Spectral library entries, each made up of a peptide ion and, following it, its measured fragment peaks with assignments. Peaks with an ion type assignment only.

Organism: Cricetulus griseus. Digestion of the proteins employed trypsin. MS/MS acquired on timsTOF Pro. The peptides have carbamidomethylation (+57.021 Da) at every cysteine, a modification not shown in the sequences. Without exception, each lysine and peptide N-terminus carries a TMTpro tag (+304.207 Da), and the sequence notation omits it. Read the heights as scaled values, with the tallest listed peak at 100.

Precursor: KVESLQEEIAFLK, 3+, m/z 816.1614
m/z 120.0820 | relInt 7 | ion imm. F
m/z 451.3200 | relInt 13 | ion y1
m/z 564.4010 | relInt 5 | ion y2
m/z 647.4020 | relInt 12 | ion b6++
m/z 782.5100 | relInt 15 | ion y4
m/z 810.4850 | relInt 5 | ion prec-NH3+++
m/z 895.5950 | relInt 3 | ion y5
m/z 965.6240 | relInt 2 | ion b3
m/z 1551.8831 | relInt 52 | ion b8
m/z 1664.9680 | relInt 25 | ion b9
m/z 1736.0020 | relInt 19 | ion b10
m/z 1883.0830 | relInt 8 | ion b11
m/z 1996.1650 | relInt 4 | ion b12
m/z 2446.4641 | relInt 100 | ion prec
Estimated probability: 99%

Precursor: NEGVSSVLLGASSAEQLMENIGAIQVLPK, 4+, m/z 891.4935
m/z 451.3170 | relInt 15 | ion y1
m/z 548.2890 | relInt 8 | ion b2
m/z 548.3690 | relInt 100 | ion y2
m/z 588.2920 | relInt 7 | ion b3-NH3
m/z 605.3230 | relInt 21 | ion b3
m/z 661.4530 | relInt 44 | ion y3
m/z 704.3890 | relInt 21 | ion b4
m/z 760.5190 | relInt 17 | ion y4
m/z 791.4200 | relInt 9 | ion b5
m/z 860.4420 | relInt 21 | ion b6-H2O
m/z 871.5670 | relInt 6 | ion y5-NH3
m/z 878.4490 | relInt 16 | ion b6
m/z 888.5820 | relInt 12 | ion y5
m/z 959.5070 | relInt 43 | ion b7-H2O
m/z 977.5190 | relInt 18 | ion b7
m/z 1090.6071 | relInt 23 | ion b8
m/z 1203.6990 | relInt 26 | ion b9
m/z 1260.7111 | relInt 12 | ion b10
m/z 1947.0490 | relInt 11 | ion b17
Estimated probability: 99%